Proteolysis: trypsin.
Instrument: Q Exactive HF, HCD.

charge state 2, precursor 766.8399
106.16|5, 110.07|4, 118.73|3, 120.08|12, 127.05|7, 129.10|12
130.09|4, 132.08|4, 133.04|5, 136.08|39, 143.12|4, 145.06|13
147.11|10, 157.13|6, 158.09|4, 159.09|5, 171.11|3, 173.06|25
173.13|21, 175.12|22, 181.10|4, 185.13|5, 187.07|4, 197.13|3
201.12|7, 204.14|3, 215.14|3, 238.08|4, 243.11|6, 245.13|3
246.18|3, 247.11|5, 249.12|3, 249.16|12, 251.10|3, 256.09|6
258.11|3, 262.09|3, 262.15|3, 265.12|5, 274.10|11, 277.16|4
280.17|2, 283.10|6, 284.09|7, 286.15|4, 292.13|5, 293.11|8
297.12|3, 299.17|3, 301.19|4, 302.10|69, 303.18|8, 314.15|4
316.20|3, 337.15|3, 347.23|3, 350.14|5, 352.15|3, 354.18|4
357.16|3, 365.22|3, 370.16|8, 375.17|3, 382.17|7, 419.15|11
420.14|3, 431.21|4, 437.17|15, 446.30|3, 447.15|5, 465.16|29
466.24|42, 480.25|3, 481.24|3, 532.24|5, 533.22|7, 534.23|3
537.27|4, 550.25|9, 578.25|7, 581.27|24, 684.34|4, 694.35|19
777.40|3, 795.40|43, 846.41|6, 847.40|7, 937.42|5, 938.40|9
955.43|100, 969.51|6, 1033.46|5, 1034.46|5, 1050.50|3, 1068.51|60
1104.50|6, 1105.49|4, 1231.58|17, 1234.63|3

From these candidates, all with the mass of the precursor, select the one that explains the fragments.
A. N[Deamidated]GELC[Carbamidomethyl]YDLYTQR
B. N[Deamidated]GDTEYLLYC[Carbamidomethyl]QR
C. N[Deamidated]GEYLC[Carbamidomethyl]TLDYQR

Final answer: C, N[Deamidated]GEYLC[Carbamidomethyl]TLDYQR. Number of matched b and y ions: 6 for A, 3 for B and 13 for C.

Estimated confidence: 0.99
Explained peaks: 133.04 -> imm C(cam); 136.08 -> imm Y; 145.06 -> a(2); 158.09 -> y(1)-NH3; 173.06 -> b(2); 175.12 -> y(1); 187.07 -> internal GE; 197.13 -> internal TL-H2O; 215.14 -> internal TL; 249.16 -> internal YL-CO; 262.09 -> internal C[Carbamidomethyl]T; 265.12 -> internal EY-CO; 274.10 -> a(3); 277.16 -> internal YL; 284.09 -> b(3)-H2O; 286.15 -> y(2)-NH3; 292.13 -> internal YQ; 293.11 -> internal EY; 302.10 -> b(3); 303.18 -> y(2); 350.14 -> internal GEY; 357.16 -> internal LC[Carbamidomethyl]T-H2O; 375.17 -> internal LC[Carbamidomethyl]T; 437.17 -> a(4); 447.15 -> b(4)-H2O; 465.16 -> b(4); 466.24 -> y(3); 550.25 -> a(5); 578.25 -> b(5); 581.27 -> y(4); 694.35 -> y(5); 795.40 -> y(6); 937.42 -> y(7)-H2O; 938.40 -> y(7)-NH3; 955.43 -> y(7); 1050.50 -> y(8)-H2O; 1068.51 -> y(8); 1231.58 -> y(9)